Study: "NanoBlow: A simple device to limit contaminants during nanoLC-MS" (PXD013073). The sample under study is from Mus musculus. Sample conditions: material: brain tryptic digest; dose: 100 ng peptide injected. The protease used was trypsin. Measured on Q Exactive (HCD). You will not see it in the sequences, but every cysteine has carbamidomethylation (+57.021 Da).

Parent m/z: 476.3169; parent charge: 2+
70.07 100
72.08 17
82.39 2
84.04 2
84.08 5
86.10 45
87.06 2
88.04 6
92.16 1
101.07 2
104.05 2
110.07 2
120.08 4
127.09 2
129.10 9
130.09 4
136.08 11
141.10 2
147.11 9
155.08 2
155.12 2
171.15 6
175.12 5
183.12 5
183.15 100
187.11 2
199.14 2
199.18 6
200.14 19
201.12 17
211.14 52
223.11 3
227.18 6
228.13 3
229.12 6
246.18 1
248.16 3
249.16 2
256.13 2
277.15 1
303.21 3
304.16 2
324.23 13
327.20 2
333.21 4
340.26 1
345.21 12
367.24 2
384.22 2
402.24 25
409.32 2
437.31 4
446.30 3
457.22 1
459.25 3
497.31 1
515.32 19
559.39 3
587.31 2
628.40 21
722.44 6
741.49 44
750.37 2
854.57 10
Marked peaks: 183.15 is a2+, 70.07 is immonium P, 211.14 is b2+, 86.10 is immonium L/I, 741.49 is y7+, 402.24 is y4+, 628.40 is y6+, 515.32 is y5+, 324.23 is b3+, 345.21 is y3+, 854.57 is y8+, 147.11 is y1+, 129.10 is y1-H2O+, 227.18 is int(II), 199.18 is int(II-CO), 84.08 is immonium K-NH3, 130.09 is y1-NH3+, 437.31 is b4+, 248.16 is y2+, 256.13 is int(GPT), 155.08 is int(GP), 327.20 is y3-H2O+, 249.16 is y5-H2O++, 384.22 is y4-H2O+, 409.32 is a4+, 127.09 is int(GP-CO), 497.31 is y5-H2O+, 340.26 is int(III)
Peptide call: PIIILGPTK
Probability correct: 90%
Alternatives: none
Modifications: none; Mass error: +2.9 ppm; Intensity explained: 76%; Cleavages seen: 8 of 8; Measured neutral mass: 950.619 Da; Residues the ladder does not order: none